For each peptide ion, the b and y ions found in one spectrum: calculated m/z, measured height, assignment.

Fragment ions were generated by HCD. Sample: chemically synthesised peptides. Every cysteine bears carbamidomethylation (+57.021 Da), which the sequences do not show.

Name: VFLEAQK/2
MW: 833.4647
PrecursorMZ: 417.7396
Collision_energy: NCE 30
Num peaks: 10
147.1128 80 y1+
247.1441 260 b2+
275.1714 120 y2+
294.6712 20 y5++
346.2085 330 y3+
360.2282 20 b3+
368.2054 30 y6++
475.2511 310 y4+
588.3351 999 y5+
735.4036 609 y6+

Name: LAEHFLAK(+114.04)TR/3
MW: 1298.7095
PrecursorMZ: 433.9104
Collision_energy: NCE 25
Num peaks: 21
175.1190 60 y1+
185.1284 70 b2+
259.6559 20 y3++
276.1666 80 y2+
295.1745 30 y4++
299.6528 20 b5++
351.7165 10 y5++
356.1949 10 b6++
425.2507 20 y6++
451.2299 40 b4+
493.7802 230 y7++
512.7823 20 b8++
518.3045 140 y3+
558.3015 250 y8++
589.3416 280 y4+
593.8200 999 y9++
598.2984 110 b5+
702.4257 150 y5+
711.3824 40 b6+
782.4196 10 b7+
849.4941 150 y6+

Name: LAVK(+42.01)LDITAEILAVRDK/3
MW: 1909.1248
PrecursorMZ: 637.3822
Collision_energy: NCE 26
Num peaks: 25
147.1128 30 y1+
185.1284 300 b2+
284.1969 70 b3+
351.2189 20 y6++
407.7609 30 y7++
418.2408 20 y3+
454.3024 100 b4+
472.2822 20 y8++
517.3093 70 y4+
567.3865 20 b5+
588.3464 150 y5+
614.8666 70 y11++
672.3801 350 y12++
682.4134 20 b6+
701.4304 170 y6+
728.9221 709 y13++
795.4975 20 b7+
813.9749 999 y14++
863.5091 939 y15++
899.0276 290 y16++
943.5571 50 y8+
1014.5942 30 y9+
1096.6249 50 b10+
1115.6418 50 y10+
1343.7529 20 y12+

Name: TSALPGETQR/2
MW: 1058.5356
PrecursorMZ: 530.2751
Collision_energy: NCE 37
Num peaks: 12
175.1190 50 y1+
189.0870 60 b2+
260.1241 200 b3+
303.1775 10 y2+
344.1747 160 y6++
373.2082 10 b4+
404.2252 60 y3+
533.2678 20 y4+
590.2892 100 y5+
687.3420 999 y6+
800.4261 50 y7+
871.4632 80 y8+

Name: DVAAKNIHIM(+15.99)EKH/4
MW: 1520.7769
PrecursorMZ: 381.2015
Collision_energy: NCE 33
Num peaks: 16
156.0768 999 y1+
215.1026 110 b2+
284.1717 50 y2+
286.1397 20 b3+
337.1705 40 y5++
389.2097 50 y9+++
405.7000 90 y6++
412.8888 80 y10+++
436.5678 120 y11+++
462.2420 30 y7++
519.2635 100 y8++
560.2497 50 y4+
583.3110 70 y9++
618.8295 40 y10++
673.3338 40 y5+
810.3927 30 y6+

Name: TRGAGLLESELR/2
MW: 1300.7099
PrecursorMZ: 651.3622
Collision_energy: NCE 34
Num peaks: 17
175.1190 599 y1+
258.1561 140 b2+
288.2030 999 y2+
504.2776 380 y4+
556.3202 190 b6+
600.8384 110 y11++
633.3203 160 y5+
669.4042 190 b7+
746.4043 220 y6+
798.4468 390 b8+
859.4883 50 y7+
885.4789 110 b9+
916.5098 280 y8+
987.5469 190 y9+
1014.5214 779 b10+
1044.5684 749 y10+
1127.6055 180 b11+

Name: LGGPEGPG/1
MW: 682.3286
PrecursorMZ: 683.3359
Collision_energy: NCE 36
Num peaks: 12
171.1128 30 b2+
173.0921 509 y2+
228.1343 90 b3+
230.1135 539 y3+
325.1870 110 b4+
359.1561 60 y4+
454.2296 440 b5+
456.2089 999 y5+
511.2511 659 b6+
513.2303 869 y6+
570.2518 180 y7+
608.3038 60 b7+

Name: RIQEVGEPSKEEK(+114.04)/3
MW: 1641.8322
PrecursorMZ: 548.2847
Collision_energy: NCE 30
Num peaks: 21
261.1557 120 y1+
264.1505 90 b4++
270.1924 50 b2+
313.6847 100 b5++
342.1954 120 b6++
390.1983 30 y2+
398.2510 170 b3+
406.7167 30 b7++
416.2140 999 y6++
519.2409 20 y3+
527.2936 909 b4+
626.3621 460 b5+
647.3359 60 y4+
683.3835 799 b6+
691.8492 130 b12++
734.3679 130 y5+
812.4261 769 b7+
831.4207 759 y6+
960.4633 70 y7+
996.5109 20 b9+
1017.4847 90 y8+

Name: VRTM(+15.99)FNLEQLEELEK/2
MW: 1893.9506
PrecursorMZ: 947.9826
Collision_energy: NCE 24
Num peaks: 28
147.1128 999 y1+
256.1768 120 b2+
276.1554 919 y2+
389.2395 959 y3+
504.2599 200 b4+
518.2820 839 y4+
568.2819 280 b9++
624.8239 320 b10++
647.3246 559 y5+
689.3452 639 b11++
753.8665 879 b12++
760.4087 360 y6+
765.3712 160 b6+
810.4085 440 b13++
820.3978 120 y13++
874.9298 559 b14++
878.4553 360 b7+
888.4673 280 y7+
1007.4979 599 b8+
1017.5099 160 y8+
1130.5940 200 y9+
1135.5564 480 b9+
1248.6405 360 b10+
1377.6831 759 b11+
1506.7257 679 b12+
1619.8098 480 b13+
1639.7883 160 y13+
1748.8524 480 b14+

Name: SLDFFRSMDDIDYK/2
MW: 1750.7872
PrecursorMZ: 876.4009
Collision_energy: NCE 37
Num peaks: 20
147.1128 689 y1+
201.1234 190 b2+
310.1761 999 y2+
316.1503 250 b3+
425.2031 180 y3+
463.2187 50 b4+
538.2871 100 y4+
610.2871 20 b5+
645.2952 50 y10++
653.3141 50 y5+
718.8294 20 y11++
766.3882 90 b6+
853.4203 20 b7+
899.3815 310 y7+
984.4608 20 b8+
1099.4877 380 b9+
1142.5146 100 y9+
1214.5146 979 b10+
1327.5988 60 b11+
1442.6256 599 b12+

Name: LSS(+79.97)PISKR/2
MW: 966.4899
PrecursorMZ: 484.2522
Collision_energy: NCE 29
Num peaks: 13
175.1190 150 y1+
201.1234 150 b2+
252.1686 50 y4++
300.6950 450 y5++
303.2139 50 y2+
368.1217 130 b3+
384.1942 120 y6++
390.2459 290 y3+
427.7102 160 y7++
503.3300 100 y4+
600.3828 999 y5+
767.3811 90 y6+
854.4131 130 y7+

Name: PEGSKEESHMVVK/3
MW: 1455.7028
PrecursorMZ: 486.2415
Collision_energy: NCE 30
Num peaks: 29
147.1128 588 y1+
227.1026 411 b2+
246.1812 333 y2+
250.1292 22 b5++
284.1241 55 b3+
307.1782 78 y5++
314.6505 55 b6++
345.2496 122 y3+
350.6942 122 y6++
371.1561 44 b4+
379.1718 33 b7++
415.2155 33 y7++
422.6878 22 b8++
476.2901 155 y4+
479.7368 44 y8++
491.2173 411 b9++
543.7842 111 y9++
556.7375 833 b10++
587.3002 111 y10++
606.2717 699 b11++
613.3490 100 y5+
615.8110 999 y11++
655.8059 200 b12++
680.3323 821 y12++
700.3810 189 y6+
757.3363 78 b7+
829.4236 144 y7+
958.4662 189 y8+
981.4272 22 b9+

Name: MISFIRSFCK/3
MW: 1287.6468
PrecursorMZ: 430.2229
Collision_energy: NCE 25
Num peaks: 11
147.1128 30 y1+
245.1318 40 b2+
307.1435 20 y2+
405.7182 10 y6++
479.2524 50 y7++
522.7684 999 y8++
579.3104 410 y9++
697.3450 10 y5+
810.4291 20 y6+
957.4975 10 y7+
1044.5295 10 y8+

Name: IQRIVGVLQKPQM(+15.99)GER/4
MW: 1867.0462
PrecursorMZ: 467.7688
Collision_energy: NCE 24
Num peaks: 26
242.1499 76 b2+
256.1712 91 b4++
305.7054 136 b5++
334.2161 76 b6++
361.1830 15 y3+
367.1685 30 y6++
368.1940 227 y9+++
383.7503 91 b7++
398.2510 45 b3+
401.2168 30 y10+++
431.2160 151 y7++
440.2924 30 b8++
453.2467 15 y12+++
495.2453 303 y8++
511.3351 136 b4+
542.9751 303 y14+++
551.7873 863 y9++
585.6613 999 y15+++
601.3215 121 y10++
610.4035 91 b5+
629.8323 818 y11++
667.4250 257 b6+
679.3665 91 y12++
733.3298 182 y6+
766.4934 242 b7+
861.4247 30 y7+